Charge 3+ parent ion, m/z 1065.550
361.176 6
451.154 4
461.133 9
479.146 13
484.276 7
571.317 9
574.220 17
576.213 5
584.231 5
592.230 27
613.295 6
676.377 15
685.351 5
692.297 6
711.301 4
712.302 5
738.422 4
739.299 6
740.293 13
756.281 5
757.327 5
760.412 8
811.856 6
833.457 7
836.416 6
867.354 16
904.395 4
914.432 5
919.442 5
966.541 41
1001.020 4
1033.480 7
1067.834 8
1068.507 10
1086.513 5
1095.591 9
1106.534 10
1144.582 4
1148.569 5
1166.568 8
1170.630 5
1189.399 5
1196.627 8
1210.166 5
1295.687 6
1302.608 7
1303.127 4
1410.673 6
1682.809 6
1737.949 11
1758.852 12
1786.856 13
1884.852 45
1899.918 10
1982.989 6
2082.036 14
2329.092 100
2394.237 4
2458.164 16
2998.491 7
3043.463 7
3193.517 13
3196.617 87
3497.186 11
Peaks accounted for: 361.18 [y3 +ADR], 571.32 [y5 +PL], 685.35 [y6 +N], 966.54 [y9 +PAL], 1095.59 [y10 +E], 1196.63 [y11 +T], 1295.69 [y12 +V], 692.30 [b5], 919.44 [b7 +NL], 1033.48 [b8 +N], 1786.86 [b16], 1899.92 [b17 +L], 2082.04 [b19-H2O], 1106.53 [b20-NH3++], 1758.85 [a16]
Rank 1: HIYDYNLNLNASDGPVLVTEPALNPLADR
Confidence: 90%
Modified residues: none; Calculated monoisotopic mass: 3193.6044 Da; Bond coverage: 11 of 28; Protein: Actin-related protein T3 (Actrt3, Q8BXF8); Protein positions: 85-113; Protein's organism: Mus musculus

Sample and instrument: Organism(s): Mus musculus. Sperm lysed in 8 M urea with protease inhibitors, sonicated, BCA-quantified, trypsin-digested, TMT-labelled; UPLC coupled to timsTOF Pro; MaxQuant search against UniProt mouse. Recorded for this sample: material: sperm from caudal epididymis; time: 8 weeks old; multiplexed genotypes: Tmem232 knockout and wild type. The proteins were cleaved with trypsin. Instrument of acquisition: timsTOF Pro. Charge deconvolution was applied to those fragments whose charge was readable.